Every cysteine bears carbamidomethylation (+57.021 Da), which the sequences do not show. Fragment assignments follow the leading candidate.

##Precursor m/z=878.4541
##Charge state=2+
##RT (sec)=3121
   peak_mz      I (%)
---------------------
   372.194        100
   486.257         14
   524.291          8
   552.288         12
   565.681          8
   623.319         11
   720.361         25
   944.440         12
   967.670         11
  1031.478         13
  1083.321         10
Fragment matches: 372.194 = y4; 486.257 = b5; 720.361 = b7
What it could be:
  ASDVLYAIGAYFIPAAN [about even]
Observed mass: 1754.894 Da

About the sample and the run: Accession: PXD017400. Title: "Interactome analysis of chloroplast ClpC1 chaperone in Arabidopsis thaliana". Organism(s): Arabidopsis thaliana. Sample details: material: rosette leaf, StrepTactin affinity eluate. For digestion, trypsin was used. Mass spectrometer: Q Exactive.